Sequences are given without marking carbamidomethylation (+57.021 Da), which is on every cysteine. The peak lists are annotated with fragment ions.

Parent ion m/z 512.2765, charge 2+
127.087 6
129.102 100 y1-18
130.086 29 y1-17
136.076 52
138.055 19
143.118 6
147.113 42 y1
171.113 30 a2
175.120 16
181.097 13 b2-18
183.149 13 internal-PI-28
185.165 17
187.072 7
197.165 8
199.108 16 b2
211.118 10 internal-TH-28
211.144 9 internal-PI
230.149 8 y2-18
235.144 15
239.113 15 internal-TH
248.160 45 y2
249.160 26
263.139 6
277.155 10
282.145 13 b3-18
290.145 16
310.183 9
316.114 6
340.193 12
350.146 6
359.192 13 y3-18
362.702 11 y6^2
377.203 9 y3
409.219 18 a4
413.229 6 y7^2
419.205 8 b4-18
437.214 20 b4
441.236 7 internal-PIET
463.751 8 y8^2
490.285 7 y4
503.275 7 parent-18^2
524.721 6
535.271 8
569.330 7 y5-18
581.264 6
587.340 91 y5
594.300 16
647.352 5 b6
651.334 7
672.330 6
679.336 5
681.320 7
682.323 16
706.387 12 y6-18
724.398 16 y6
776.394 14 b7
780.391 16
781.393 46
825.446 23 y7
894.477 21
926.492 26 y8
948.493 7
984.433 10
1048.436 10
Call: PTTHPIETK
Confidence: 99%
Modified residues: none
Molecular formula: C45H74N12O15
Explained intensity: 61%
Backbone bonds with an ion: 8 of 8

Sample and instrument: Protein cleavage by trypsin. Spectra were acquired by HCD fragmentation; the instrument was Orbitrap Exploris 480.